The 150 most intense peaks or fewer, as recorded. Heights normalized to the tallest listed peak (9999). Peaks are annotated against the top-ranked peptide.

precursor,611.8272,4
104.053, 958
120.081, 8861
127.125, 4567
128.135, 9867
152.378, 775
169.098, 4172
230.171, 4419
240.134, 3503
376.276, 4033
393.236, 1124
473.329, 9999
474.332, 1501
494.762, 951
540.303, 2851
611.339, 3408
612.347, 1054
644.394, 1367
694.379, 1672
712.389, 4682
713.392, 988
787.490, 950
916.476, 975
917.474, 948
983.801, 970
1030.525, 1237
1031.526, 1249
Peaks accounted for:
376.276  y1
473.329  y2
644.394  y4
393.236  b1
540.303  b2
712.389  b4
916.476  b6
1030.525  b7
694.379  b4-H2O
169.098  internal PA
240.134  internal PAA
104.053  imm(M)
120.081  imm(F)
230.171  intact tag
127.125  reporter ion
128.135  reporter ion
474.332  y2 iso1
713.392  b4 iso1
917.474  b6 iso1
1031.526  b7 iso1
Peptide: (tmt)-YFATFGNLSSPAAIMGNPK(tmt)
Assignment confidence: 90%
Competing matches: -
Molecular formula: C107[13C]8H176N24[15N]2O30S
Calculated mass: 2443.2975 Da
Share of listed intensity explained: 89%
Bonds covered: 8 of 18
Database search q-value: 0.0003

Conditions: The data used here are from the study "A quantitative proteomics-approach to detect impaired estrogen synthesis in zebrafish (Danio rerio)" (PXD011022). The biological material was derived from Danio rerio. Conditions of this sample: material: liver; time: 21 days exposure. Digest: trypsin. The measurements were made on Q Exactive.